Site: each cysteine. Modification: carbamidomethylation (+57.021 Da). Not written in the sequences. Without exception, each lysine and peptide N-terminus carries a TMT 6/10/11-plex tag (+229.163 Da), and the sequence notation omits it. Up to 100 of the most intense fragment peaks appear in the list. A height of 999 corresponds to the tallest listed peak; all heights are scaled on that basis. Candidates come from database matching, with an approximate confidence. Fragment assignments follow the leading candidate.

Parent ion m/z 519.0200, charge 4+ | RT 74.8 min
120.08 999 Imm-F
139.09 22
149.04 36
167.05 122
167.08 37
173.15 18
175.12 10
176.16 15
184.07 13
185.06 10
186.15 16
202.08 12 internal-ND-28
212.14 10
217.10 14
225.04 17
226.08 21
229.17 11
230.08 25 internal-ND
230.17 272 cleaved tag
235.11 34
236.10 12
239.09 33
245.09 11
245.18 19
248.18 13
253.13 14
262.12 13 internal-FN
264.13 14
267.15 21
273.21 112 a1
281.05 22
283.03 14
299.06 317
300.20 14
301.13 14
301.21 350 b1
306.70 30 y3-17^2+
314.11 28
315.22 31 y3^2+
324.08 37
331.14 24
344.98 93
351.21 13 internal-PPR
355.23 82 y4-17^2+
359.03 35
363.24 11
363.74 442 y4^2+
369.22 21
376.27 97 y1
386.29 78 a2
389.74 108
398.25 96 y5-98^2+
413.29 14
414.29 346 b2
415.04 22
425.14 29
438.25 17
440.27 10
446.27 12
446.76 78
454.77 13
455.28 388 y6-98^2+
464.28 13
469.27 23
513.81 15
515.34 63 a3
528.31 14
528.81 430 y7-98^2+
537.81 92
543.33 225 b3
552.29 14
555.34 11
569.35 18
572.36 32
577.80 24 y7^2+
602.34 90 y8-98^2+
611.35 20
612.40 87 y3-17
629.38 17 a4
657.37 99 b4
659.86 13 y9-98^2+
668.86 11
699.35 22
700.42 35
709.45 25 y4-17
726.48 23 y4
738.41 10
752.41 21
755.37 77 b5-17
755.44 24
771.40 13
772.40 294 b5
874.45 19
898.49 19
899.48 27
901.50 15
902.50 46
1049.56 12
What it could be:
1) ALENDFFNS(+79.97)PPRK - 0.99
Mods: phosphorylation on S9 | Chemical formula: C85[13C]8H144N21[15N]2O28P | Calculated monoisotopic mass: 2072.0498 Da | Share of listed intensity explained: 71% | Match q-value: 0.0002 | Measured neutral mass: 2072.051 Da | Order not fixed by the main ion series: F7-S9, P11-R12

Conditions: Material from Homo sapiens was analysed. Proteins were digested with trypsin. Data were collected on Q Exactive.